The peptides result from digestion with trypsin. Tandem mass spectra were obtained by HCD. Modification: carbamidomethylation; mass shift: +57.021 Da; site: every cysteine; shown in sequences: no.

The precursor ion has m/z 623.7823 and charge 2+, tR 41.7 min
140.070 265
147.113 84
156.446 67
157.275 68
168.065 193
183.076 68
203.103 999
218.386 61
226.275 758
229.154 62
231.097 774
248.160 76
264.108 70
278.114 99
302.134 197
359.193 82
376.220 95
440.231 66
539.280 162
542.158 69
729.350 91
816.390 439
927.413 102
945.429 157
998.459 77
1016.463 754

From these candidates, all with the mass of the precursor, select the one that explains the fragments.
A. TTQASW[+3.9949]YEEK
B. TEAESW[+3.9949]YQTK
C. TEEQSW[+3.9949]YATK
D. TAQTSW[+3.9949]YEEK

B, i.e. TEAESW[+3.9949]YQTK.

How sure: strong, 90%
Matched peaks:
mz,ion
147.11,y1
203.10,a2
231.10,b2
248.16,y2
278.11,SW[+3.9949] internal
302.13,b3
359.19,y3-NH3
376.22,y3
539.28,y4
729.35,y5
816.39,y6
927.41,y7-H2O
945.43,y7
998.46,y8-H2O
1016.46,y8